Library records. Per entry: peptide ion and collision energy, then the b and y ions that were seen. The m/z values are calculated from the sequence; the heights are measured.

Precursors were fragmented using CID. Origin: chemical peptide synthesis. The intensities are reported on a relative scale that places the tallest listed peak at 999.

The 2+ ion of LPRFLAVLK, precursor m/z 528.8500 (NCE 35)
260.1969 220 y2
349.7210 20 b6++
359.2653 50 y3
367.2452 20 b3
399.2552 60 b7++
423.7816 40 y7++
430.3024 50 y4
455.7973 20 b8++
472.3080 60 y8++
514.3137 30 b4
627.3977 50 b5
690.4549 30 y6
698.4348 220 b6
797.5032 999 b7
910.5873 859 b8
943.6088 20 y8

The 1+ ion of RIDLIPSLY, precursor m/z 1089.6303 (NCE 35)
385.2194 999 b3
479.2500 170 y4
498.3035 539 b4
592.3341 40 y5
611.3875 689 b5
708.4403 60 b6
795.4723 280 b7
820.4451 40 y7
908.5564 999 b8

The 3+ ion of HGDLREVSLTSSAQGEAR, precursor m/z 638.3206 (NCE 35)
195.0876 30 b2
246.1561 180 y2
280.6430 10 y5++
290.1535 20 b5++
310.1146 120 b3
354.6748 70 b6++
375.1987 20 y3
403.1936 20 y8++
404.2090 90 b7++
423.1987 30 b4
432.2201 230 y4
447.7250 170 b8++
453.7174 20 y9++
504.2671 300 b9++
510.2594 20 y10++
553.7755 20 y11++
554.7909 490 b10++
560.2787 300 y5
579.2997 20 b5
598.3069 200 b11++
603.3097 30 y12++
631.3158 280 y6
641.8229 20 b12++
667.8309 10 y13++
677.3415 110 b13++
708.3423 20 b6
718.3478 380 y7
741.3708 260 b14++
745.8815 60 y14++
769.8815 100 b15++
802.4235 999 y15++
805.3799 490 y8
807.4108 90 b7
834.4028 470 b16++
859.9370 320 y16++
869.9214 40 b17++
888.4478 899 y17++
894.4428 30 b8
906.4276 320 y9
1007.5269 130 b9
1019.5116 40 y10
1106.5437 50 y11
1108.5746 30 b10
1353.6757 20 b13

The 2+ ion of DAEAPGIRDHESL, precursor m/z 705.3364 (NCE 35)
316.1139 160 b3
387.1510 110 b4
463.7382 10 y8++
484.2038 10 b5
485.2354 40 y4
512.2645 599 y9++
531.7518 90 b10++
547.7831 480 y10++
596.2731 549 b11++
600.2624 30 y5
612.3044 120 y11++
639.7891 440 b12++
647.8229 350 y12++
654.3093 40 b7
756.3635 170 y6
810.4105 50 b8
869.4476 30 y7
925.4374 70 b9
926.4690 90 y8
1023.5218 999 y9
1062.4963 120 b10
1094.5588 90 y10
1191.5389 10 b11
1223.6014 10 y11

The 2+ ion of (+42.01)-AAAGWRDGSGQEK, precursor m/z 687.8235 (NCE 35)
256.1292 150 b3
276.1554 110 y2
303.1481 20 y6++
313.1506 170 b4
328.1692 20 b6++
360.6616 20 y7++
385.6826 50 b7++
404.2140 50 y3
414.1934 30 b8++
438.7121 30 y8++
457.7094 30 b9++
461.2354 160 y4
486.2201 20 b10++
499.2299 110 b5
531.7518 110 y9++
548.2675 80 y5
550.2494 30 b11++
560.2625 410 y10++
595.7811 410 y11++
605.2889 899 y6
614.7707 130 b12++
631.2996 879 y12++
655.3311 490 b6
720.3159 220 y7
770.3580 999 b7
827.3795 110 b8
876.4170 230 y8
914.4115 250 b9
971.4330 130 b10
1062.4963 120 y9
1099.4916 490 b11
1119.5178 230 y10
1190.5549 60 y11
1228.5342 440 b12
1261.5920 20 y12

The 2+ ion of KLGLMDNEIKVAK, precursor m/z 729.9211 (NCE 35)
218.1499 50 y2
242.1863 40 b2
299.2078 50 b3
317.2183 130 y3
412.2918 70 b4
445.3133 90 y4
451.2260 10 b8++
458.7585 20 y8++
524.2788 50 y9++
543.3323 110 b5
558.3973 140 y5
571.8156 30 b10++
580.8208 30 y10++
609.3315 250 y11++
621.3497 400 b11++
656.8683 589 b12++
658.3593 310 b6
665.8736 999 y12++
687.4399 50 y6
772.4022 30 b7
801.4828 350 y7
901.4448 230 b8
916.5098 210 y8
1014.5289 480 b9
1047.5503 330 y9
1142.6238 260 b10
1160.6344 50 y10
1217.6559 280 y11
1241.6923 220 b11
1312.7294 110 b12
1330.7399 150 y12